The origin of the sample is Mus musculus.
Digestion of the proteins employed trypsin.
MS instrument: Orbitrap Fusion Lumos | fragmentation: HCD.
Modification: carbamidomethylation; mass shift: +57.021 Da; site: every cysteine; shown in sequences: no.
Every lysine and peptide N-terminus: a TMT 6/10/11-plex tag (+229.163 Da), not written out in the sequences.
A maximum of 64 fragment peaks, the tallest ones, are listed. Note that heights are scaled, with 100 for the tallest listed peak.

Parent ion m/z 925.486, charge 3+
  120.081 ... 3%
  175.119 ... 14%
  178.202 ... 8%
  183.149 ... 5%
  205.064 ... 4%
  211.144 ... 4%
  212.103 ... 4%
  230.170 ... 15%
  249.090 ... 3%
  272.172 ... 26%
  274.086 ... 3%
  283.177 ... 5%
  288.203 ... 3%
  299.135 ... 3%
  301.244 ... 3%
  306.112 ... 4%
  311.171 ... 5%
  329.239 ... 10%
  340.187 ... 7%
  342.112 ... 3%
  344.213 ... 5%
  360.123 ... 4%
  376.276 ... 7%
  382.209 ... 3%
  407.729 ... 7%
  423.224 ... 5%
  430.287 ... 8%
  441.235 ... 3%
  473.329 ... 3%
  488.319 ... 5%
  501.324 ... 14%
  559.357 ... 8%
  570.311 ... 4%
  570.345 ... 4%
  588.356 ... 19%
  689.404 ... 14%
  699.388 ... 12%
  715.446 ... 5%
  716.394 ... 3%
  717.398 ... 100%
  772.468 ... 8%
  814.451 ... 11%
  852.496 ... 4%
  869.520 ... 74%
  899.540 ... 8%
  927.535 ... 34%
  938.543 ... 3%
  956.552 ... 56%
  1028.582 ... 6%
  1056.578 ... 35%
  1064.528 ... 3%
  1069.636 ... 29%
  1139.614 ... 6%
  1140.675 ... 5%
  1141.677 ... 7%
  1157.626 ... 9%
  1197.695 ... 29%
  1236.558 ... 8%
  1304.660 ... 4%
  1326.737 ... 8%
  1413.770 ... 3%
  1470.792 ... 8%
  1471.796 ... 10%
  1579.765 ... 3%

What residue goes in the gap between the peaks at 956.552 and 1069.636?
The spacing comes out at 113.084. That corresponds to leucine or isoleucine (L/I), residue mass 113.084.

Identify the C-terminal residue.
Residue: arginine (R).

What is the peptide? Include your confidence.
VTASEPLETM[Oxidation]GSEGALSPGGVASLLR, 99%

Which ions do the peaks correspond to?
m/z 175.119: y1
m/z 183.149: int PL-CO
m/z 205.064: int M[Oxidation]G
m/z 211.144: int PL
m/z 212.103: int PGG
m/z 230.170: intact tag
m/z 249.090: int TM[Oxidation]
m/z 288.203: y2
m/z 299.135: int SPGG
m/z 301.244: a1
m/z 306.112: int TM[Oxidation]G
m/z 311.171: int PGGV
m/z 329.239: b1
m/z 340.187: int EPL
m/z 382.209: int PGGVA
m/z 430.287: b2
m/z 441.235: int PLET
m/z 473.329: a3
m/z 488.319: y4
m/z 501.324: b3
m/z 559.357: y5
m/z 570.345: b4-H2O
m/z 588.356: b4
m/z 689.404: a5
m/z 699.388: b5-H2O
m/z 715.446: y7
m/z 717.398: b5
m/z 772.468: y8
m/z 814.451: b6
m/z 852.496: y9-NH3
m/z 869.520: y9
m/z 899.540: a7
m/z 927.535: b7
m/z 938.543: y10-H2O
m/z 956.552: y10
m/z 1028.582: a8
m/z 1056.578: b8
m/z 1069.636: y11
m/z 1139.614: b9-H2O
m/z 1140.675: y12
m/z 1141.677: y12 isotope
m/z 1157.626: b9
m/z 1197.695: y13
m/z 1304.660: b10
m/z 1326.737: y14
m/z 1413.770: y15
m/z 1470.792: y16
m/z 1471.796: y16 isotope

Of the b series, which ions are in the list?
b1, b2, b3, b4, b5, b6, b7, b8, b9 and b10.

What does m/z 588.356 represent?
The peak at m/z 588.356 is b4: the first 4 residues (VTAS), charge 1+.

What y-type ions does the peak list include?
y1, y2, y4, y5, y7, y8, y9, y10, y11, y12, y13, y14, y15 and y16.